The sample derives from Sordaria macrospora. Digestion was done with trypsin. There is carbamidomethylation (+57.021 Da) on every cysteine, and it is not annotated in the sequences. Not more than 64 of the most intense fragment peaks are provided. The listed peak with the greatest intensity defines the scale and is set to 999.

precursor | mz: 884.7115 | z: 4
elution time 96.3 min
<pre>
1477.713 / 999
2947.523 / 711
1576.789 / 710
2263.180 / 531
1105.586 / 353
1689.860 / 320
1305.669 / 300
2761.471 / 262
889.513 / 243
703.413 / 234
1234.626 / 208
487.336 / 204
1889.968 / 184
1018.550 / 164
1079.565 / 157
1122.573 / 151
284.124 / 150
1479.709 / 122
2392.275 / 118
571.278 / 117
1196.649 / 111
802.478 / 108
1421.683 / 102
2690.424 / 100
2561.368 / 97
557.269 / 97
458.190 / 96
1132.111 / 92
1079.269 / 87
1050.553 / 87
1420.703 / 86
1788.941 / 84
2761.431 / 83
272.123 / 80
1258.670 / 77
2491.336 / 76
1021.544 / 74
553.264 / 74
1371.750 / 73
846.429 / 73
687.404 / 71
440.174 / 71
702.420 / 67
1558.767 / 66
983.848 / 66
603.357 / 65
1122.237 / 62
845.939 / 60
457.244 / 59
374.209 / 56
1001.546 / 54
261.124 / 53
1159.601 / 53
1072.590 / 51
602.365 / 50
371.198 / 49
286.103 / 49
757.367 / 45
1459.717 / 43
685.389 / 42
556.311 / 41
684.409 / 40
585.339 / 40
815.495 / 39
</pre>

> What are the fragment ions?
- 487.336: y4
- 602.365: y5
- 703.413: y6
- 802.478: y7
- 889.513: y8
- 1018.550: y9
- 1105.586: y10
- 1234.626: y11
- 1305.669: y12
- 1420.703: y13
- 1477.713: y14
- 1576.789: y15
- 1689.860: y16
- 1788.941: y17
- 1889.968: y18
- 2263.180: y21
- 1132.111: y21++
- 2561.368: y24
- 2690.424: y25
- 2761.471: y26
- 2947.523: y27
- 585.339: y5-NH3
- 685.389: y6-H2O
- 1459.717: y14-H2O
- 1558.767: y15-H2O
- 284.124: b3-H2O
- 458.190: b5-H2O
- 571.278: b6-H2O
- 1021.544: b19-NH3++
- 261.124: PY internal
- 272.123: AEA internal
- 374.209: PYL internal
- 687.404: PYLTVI internal

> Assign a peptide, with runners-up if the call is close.
ATESSIWAEAVKPYLTVIVGDAESESVTDALRK
Posterior probability: 99%

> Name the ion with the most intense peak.
The identity of the m/z 1477.713 peak is y14: the last 14 residues (GDAESESVTDALRK), charge 1+.

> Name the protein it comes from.
Elongation factor 3 (SMACR_03040, A0A8S8ZNZ7), residues 384 to 416.

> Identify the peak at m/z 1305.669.
Identity of m/z 1305.669: y12 - the last 12 residues (AESESVTDALRK), charge 1+.

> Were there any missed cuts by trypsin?
Missed sites: 1, after R32.